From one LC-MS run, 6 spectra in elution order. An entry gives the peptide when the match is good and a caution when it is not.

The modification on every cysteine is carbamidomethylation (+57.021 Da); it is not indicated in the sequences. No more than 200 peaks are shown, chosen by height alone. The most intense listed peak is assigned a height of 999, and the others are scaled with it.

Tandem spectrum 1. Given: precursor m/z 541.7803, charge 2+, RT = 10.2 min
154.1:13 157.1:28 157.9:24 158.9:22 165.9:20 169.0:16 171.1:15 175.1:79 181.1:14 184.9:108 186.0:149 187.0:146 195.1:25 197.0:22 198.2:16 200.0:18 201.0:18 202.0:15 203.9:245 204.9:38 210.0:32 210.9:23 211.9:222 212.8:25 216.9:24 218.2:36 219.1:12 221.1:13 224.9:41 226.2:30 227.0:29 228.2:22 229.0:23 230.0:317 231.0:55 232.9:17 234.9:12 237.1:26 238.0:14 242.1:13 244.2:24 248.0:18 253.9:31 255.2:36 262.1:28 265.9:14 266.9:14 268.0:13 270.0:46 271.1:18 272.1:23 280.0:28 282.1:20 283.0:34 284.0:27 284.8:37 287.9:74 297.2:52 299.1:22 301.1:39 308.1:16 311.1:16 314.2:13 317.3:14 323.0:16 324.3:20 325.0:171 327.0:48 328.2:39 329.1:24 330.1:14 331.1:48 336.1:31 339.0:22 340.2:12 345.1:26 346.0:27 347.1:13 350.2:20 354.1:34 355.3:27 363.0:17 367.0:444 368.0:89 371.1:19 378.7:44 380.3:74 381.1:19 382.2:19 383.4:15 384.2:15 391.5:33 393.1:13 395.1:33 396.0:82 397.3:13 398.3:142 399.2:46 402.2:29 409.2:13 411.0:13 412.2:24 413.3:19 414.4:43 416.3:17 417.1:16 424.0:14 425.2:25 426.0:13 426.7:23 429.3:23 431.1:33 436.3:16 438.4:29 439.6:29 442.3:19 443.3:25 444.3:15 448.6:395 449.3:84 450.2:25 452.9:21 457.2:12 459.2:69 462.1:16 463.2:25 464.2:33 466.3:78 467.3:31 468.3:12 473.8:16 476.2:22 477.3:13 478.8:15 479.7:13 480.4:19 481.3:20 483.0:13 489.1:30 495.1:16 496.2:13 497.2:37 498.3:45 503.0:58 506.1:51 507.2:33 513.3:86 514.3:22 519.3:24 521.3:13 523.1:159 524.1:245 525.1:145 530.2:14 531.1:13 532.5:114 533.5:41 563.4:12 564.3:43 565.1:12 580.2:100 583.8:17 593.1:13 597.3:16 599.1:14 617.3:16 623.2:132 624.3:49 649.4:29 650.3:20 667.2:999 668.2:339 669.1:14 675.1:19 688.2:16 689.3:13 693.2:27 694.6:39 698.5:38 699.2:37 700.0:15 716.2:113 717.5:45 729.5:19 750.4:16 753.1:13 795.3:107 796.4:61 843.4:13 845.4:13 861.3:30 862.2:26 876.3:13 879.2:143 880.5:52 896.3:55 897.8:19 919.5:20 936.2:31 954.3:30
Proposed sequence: ADTKSNVYGK
Certainty: almost certain, 99%
Calculated mass: 1081.5404 Da
Error: +5.2 ppm
Intensity explained: 39%
Interpreted peaks:
- 203.9: y2
- 367.0: y3
- 580.2: y5
- 667.2: y6
- 795.3: y7
- 398.3: y7++
- 448.6: y8++
- 287.9: b3
- 503.0: b5
- 716.2: b7
- 879.2: b8
- 936.2: b9
- 186.0: y2-H2O
- 325.0: y6-H2O++
- 270.0: b3-H2O
- 861.3: b8-H2O
- 532.5: precursor-H2O++
- 368.0: y3 isotope
- 668.2: y6 isotope
- 796.4: y7 isotope

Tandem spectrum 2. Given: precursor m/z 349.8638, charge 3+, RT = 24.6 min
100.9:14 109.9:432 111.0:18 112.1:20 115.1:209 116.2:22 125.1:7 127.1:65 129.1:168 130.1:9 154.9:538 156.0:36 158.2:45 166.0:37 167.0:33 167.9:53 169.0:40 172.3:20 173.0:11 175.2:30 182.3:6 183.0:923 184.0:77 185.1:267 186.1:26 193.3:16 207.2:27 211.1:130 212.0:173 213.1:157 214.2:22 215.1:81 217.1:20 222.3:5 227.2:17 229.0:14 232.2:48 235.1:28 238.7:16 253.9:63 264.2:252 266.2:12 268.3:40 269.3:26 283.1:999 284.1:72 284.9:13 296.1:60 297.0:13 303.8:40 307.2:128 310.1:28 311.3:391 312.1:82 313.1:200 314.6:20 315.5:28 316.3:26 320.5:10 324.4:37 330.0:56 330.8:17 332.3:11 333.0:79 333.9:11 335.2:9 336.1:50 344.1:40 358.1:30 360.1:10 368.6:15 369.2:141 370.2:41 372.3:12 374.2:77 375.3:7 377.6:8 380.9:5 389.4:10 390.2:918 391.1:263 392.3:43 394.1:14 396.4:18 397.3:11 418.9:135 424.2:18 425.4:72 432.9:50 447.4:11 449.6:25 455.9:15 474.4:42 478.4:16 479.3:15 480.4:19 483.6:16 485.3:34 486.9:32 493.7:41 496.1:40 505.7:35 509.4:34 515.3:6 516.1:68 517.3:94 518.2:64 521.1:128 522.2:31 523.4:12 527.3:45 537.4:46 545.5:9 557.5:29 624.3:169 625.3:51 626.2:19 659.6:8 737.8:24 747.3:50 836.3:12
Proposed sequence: LPGVEEYIK
Certainty: about even, 60%
Also possible: another sequence or form (about even, 40%)
Interpreted peaks:
- 212.0: y3++
- 211.1: b2
- 313.1: b6++
- 129.1: y1-H2O
- 183.0: a2

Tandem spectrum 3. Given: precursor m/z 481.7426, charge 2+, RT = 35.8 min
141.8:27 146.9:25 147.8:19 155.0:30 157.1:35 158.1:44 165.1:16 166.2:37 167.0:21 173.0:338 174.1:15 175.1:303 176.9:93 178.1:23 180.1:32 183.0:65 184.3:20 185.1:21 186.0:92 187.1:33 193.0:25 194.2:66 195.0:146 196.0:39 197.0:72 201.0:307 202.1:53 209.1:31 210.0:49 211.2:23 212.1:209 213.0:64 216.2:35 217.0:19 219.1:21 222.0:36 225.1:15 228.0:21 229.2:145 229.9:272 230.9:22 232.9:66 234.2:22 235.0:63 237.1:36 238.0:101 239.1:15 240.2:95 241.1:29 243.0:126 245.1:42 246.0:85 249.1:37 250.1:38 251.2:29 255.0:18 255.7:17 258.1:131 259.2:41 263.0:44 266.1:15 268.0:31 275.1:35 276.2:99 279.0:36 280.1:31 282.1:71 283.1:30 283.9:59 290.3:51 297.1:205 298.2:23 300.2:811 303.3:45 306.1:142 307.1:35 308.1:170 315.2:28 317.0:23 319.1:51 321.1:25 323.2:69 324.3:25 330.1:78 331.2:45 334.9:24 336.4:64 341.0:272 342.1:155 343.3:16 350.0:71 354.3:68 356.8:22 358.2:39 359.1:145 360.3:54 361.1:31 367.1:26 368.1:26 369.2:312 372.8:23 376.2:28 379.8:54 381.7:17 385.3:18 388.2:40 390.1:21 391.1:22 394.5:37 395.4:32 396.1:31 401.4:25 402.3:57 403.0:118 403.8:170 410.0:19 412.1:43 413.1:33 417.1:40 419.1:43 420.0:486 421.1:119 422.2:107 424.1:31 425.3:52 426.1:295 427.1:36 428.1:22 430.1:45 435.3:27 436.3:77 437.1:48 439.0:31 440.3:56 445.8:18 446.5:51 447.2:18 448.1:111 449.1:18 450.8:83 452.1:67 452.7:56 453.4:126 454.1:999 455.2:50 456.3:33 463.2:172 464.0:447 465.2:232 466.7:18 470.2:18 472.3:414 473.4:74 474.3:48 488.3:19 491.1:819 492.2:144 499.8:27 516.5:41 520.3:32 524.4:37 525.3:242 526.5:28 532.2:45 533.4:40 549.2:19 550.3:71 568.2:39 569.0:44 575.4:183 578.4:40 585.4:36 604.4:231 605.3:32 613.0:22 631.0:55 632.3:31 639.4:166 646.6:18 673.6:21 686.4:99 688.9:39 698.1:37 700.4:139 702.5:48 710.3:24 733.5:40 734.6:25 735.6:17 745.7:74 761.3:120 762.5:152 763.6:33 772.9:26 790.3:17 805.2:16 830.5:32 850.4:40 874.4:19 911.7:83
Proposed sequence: ETQIANMR
Certainty: almost certain, 99%
Calculated mass: 961.4651 Da
Error: +5.7 ppm
Intensity explained: 28%
Interpreted peaks:
- 175.1: y1
- 306.1: y2
- 420.0: y3
- 491.1: y4
- 604.4: y5
- 359.1: b3
- 472.3: b4
- 341.0: b3-H2O
- 454.1: b4-H2O
- 525.3: b5-H2O
- 639.4: b6-H2O
- 421.1: y3 isotope
- 473.4: b4 isotope
- 492.2: y4 isotope
- 605.3: y5 isotope

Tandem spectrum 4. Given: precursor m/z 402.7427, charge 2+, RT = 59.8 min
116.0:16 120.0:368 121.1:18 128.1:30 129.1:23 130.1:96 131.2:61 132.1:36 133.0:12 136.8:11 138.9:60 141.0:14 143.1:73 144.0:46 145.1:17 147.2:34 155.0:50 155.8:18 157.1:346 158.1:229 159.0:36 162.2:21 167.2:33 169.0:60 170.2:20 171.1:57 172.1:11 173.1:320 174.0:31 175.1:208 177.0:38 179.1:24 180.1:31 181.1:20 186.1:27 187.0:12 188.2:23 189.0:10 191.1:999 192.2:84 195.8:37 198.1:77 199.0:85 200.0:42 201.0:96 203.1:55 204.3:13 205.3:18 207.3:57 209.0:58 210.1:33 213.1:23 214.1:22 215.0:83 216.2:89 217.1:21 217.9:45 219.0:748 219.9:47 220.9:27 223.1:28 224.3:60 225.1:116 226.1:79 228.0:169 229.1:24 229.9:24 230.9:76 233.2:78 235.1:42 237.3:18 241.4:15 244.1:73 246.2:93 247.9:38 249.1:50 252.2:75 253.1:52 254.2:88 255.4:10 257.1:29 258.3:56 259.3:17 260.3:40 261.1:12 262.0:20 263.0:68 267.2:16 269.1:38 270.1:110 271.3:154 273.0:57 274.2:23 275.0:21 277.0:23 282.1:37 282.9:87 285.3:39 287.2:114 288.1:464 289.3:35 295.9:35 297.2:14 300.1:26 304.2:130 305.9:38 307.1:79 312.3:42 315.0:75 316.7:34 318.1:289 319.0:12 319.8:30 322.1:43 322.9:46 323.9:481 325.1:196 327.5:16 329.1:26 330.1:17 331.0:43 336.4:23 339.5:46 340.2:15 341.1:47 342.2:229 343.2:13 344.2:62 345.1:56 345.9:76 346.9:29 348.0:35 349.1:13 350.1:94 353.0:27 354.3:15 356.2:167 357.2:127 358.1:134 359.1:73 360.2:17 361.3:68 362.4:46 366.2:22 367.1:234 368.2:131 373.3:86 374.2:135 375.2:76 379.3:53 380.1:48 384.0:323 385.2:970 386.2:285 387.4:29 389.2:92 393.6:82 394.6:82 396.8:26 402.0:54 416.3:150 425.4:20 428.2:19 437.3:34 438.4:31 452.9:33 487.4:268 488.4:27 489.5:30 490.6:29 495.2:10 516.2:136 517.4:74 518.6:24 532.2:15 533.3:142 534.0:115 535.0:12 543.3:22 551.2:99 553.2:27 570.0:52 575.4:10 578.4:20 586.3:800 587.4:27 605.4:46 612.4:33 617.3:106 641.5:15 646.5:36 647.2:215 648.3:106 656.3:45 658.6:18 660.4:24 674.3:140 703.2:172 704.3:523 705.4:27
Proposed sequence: AFVAQLR
Certainty: almost certain, 99%
Calculated mass: 803.4654 Da
Error: +6.8 ppm
Intensity explained: 29%
Interpreted peaks:
- 175.1: y1
- 288.1: y2
- 416.3: y3
- 487.4: y4
- 586.3: y5
- 219.0: b2
- 318.1: b3
- 389.2: b4
- 157.1: y1-H2O
- 270.1: y2-H2O
- 201.0: b2-H2O
- 191.1: a2
- 393.6: precursor-H2O++
- 120.0: imm(F)
- 488.4: y4 isotope
- 587.4: y5 isotope

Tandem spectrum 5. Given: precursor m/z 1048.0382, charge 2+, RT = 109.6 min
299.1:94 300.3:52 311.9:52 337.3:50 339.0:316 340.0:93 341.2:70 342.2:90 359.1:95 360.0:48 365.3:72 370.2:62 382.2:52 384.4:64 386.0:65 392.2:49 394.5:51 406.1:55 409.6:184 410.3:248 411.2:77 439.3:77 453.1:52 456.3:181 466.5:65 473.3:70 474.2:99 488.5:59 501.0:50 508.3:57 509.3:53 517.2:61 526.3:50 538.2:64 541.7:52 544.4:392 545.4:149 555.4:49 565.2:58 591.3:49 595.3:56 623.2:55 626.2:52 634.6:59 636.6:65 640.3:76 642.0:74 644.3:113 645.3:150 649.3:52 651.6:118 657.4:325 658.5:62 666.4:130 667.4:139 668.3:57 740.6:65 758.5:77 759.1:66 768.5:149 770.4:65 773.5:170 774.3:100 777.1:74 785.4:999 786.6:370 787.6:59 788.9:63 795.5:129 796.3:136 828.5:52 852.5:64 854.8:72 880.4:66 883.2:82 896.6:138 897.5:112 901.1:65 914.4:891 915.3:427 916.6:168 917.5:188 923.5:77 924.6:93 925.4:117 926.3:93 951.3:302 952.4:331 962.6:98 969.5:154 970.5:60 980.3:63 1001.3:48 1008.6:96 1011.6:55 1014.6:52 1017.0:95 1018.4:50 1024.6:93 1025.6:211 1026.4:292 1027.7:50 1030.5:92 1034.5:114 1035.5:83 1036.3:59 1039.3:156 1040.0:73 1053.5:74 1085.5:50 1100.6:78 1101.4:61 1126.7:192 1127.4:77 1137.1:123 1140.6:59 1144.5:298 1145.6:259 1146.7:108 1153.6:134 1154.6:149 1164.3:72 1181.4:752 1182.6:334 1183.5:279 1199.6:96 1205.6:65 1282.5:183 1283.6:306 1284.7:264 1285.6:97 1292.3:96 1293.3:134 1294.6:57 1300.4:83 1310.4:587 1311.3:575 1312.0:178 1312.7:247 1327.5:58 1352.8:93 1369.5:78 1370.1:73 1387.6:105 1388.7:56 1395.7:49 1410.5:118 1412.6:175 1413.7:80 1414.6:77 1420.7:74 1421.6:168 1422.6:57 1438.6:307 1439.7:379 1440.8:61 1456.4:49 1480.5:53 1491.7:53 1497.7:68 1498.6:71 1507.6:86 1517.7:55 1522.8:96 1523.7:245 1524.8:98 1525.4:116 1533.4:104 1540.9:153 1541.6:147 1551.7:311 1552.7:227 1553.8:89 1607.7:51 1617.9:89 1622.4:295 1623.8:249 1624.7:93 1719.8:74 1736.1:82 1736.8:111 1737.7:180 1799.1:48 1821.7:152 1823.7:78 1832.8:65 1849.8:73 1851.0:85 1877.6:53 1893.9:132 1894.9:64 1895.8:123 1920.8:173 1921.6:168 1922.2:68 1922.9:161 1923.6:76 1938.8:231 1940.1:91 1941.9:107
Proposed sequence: [Gln->pyro-Glu]-QNLAQQERTEEQLANIAR
Certainty: almost certain, 99%
Calculated mass: 2094.0454 Da
Error: +7.8 ppm
Intensity explained: 37%
Interpreted peaks:
- 359.1: y3
- 473.3: y4
- 544.4: y5
- 657.4: y6
- 785.4: y7
- 914.4: y8
- 1144.5: y10
- 1300.4: y11
- 339.0: b3
- 410.3: b4
- 538.2: b5
- 666.4: b6
- 951.3: b8
- 1181.4: b10
- 1310.4: b11
- 1438.6: b12
- 1551.7: b13
- 1736.8: b15
- 1849.8: b16
- 1920.8: b17
- 526.3: y5-H2O
- 640.3: y6-NH3
- 1026.4: y9-NH3
- 1127.4: y10-NH3
- 649.3: b6-NH3
- 1034.5: b9-H2O
- 1164.3: b10-NH3
- 1832.8: b16-NH3
- 382.2: a4
- 1282.5: y11-H2O or a11
- 411.2: b4 isotope
- 545.4: y5 isotope
- 658.5: y6 isotope
- 915.3: y8 isotope
- 1035.5: b9-H2O isotope
- 1145.6: y10 isotope
- 1311.3: b11 isotope
- 1552.7: b13 isotope
- 1851.0: b16 isotope
- 1921.6: b17 isotope

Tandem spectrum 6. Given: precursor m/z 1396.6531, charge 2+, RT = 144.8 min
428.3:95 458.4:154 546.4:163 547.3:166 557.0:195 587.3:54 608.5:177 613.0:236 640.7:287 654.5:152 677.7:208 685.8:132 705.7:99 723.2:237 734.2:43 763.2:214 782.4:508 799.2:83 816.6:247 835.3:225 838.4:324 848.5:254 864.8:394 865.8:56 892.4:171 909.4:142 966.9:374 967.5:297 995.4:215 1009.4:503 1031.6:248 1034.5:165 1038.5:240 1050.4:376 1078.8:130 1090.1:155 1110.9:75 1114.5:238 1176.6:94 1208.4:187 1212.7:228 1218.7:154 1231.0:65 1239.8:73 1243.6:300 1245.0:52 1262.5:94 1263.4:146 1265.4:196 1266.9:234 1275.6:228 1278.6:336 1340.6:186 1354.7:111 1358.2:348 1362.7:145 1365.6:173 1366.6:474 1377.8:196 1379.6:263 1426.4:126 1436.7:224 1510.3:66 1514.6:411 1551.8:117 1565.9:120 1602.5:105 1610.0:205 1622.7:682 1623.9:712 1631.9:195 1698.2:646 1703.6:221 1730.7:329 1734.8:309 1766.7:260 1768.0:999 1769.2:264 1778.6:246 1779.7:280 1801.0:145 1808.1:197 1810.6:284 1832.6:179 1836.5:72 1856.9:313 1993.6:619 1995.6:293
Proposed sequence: YMM[Oxidation]DQNNIGSGSTVAELMESASISLK
Certainty: about even, 50%
Also possible: YM[Oxidation]MDQNNIGSGSTVAELMESASISLK (about even, 40%)
The doubt is over which residue is modified.
Interpreted peaks (best match):
- 547.3: y5
- 1078.8: y10
- 1278.6: y12
- 1377.8: y13
- 1565.9: y15
- 1622.7: y16
- 1766.7: y18
- 1993.6: y20
- 557.0: b4
- 799.2: b6
- 1514.6: b14
- 1009.4: b8-NH3
- 1810.6: b17-NH3
- 1623.9: y16 isotope

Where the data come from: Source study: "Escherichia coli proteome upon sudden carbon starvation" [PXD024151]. Taxon: Escherichia coli. Conditions of this sample: material: cells. Digest: trypsin. Precursors were fragmented using CID; instrument: LTQ Orbitrap Elite. The fragment scans are low resolution (about ±0.5 m/z).